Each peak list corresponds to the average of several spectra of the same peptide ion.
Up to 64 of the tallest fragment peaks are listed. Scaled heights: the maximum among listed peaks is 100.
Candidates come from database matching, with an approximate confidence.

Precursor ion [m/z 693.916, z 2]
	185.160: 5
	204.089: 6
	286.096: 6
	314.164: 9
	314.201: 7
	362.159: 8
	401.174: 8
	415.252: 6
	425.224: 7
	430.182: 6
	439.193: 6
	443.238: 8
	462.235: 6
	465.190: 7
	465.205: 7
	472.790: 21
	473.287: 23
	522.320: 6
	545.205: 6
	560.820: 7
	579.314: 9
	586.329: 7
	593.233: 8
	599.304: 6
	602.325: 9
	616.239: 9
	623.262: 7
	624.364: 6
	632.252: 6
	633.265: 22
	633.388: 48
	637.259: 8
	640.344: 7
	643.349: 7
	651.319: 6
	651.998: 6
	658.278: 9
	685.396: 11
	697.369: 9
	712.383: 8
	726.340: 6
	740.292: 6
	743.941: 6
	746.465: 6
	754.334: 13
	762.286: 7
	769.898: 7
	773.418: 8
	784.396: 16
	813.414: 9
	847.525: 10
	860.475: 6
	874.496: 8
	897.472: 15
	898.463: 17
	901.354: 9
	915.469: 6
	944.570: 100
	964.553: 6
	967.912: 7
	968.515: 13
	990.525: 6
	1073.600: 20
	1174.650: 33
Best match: LVTEPTLPIYLK (99%)
Intensity explained: 46%; Order taken from the database: L1-V2, P8-I9, Y10-K12
Ions assigned:
m/z 185.160: a2
m/z 314.201: b3
m/z 415.252: y7-H2O++
m/z 425.224: b4-H2O
m/z 443.238: b4
m/z 472.790: y8++
m/z 473.287: y8++ isotope
m/z 522.320: internal PTLPI
m/z 579.314: y10-NH3++
m/z 633.388: y5
m/z 685.396: precursor-NH3++
m/z 746.465: y6
m/z 847.525: y7
m/z 944.570: y8
m/z 964.553: b9
m/z 1073.600: y9
m/z 1174.650: y10

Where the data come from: Organism of origin: Zea mays. Fragmentation was carried out by CID.